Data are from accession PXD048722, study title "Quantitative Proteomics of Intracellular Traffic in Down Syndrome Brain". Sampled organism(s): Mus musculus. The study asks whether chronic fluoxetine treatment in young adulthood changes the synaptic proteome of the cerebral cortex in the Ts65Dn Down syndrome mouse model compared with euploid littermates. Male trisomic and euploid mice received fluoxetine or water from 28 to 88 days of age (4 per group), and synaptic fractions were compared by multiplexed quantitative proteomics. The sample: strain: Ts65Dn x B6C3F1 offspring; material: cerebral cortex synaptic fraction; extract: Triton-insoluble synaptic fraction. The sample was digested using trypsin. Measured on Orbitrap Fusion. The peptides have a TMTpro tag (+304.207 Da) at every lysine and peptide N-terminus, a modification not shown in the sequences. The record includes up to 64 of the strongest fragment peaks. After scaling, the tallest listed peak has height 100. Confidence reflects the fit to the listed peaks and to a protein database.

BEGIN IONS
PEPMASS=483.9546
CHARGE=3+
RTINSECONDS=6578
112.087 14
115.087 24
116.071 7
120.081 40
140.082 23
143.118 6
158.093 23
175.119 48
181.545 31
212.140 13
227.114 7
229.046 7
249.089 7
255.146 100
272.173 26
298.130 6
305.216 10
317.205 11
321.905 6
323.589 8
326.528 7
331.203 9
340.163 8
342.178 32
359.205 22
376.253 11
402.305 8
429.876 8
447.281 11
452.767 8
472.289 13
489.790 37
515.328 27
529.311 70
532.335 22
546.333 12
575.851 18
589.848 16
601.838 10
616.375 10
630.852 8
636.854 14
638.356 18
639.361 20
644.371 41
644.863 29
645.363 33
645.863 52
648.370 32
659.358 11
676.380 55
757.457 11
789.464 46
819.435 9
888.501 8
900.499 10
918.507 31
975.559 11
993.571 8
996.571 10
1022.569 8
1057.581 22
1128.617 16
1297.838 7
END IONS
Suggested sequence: ARELFGLSPR - 0.99
Molecular formula: C59[13C]7H109N17[15N]2O17
Calculated mass: 1448.8424 Da
Precursor mass error: -0.3 ppm
Backbone bonds with an ion: 9 of 9
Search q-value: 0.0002
Protein match: MKIAA1400 protein (Pcdh10, Q80TE2)
Measured neutral mass: 1448.842 Da
Ions assigned:
Imm-R-NH3	112.087
Imm-F	120.081
y1-NH3	158.093
y1	175.119
y2-NH3	255.146
y2	272.173
whole tag	305.216
b3^2	331.203
y3-NH3	342.178
y3	359.205
b1	376.253
b5-NH3^2	452.767
y4	472.289
b6^2	489.790
b2-NH3	515.328
y5	529.311
b7^2	546.333
b8^2	589.848
b3-NH3	644.371
y6-NH3	659.358
y6	676.380
b4-NH3	757.457
y7	789.464
y8-H2O	900.499
y8	918.507
y9-NH3	1057.581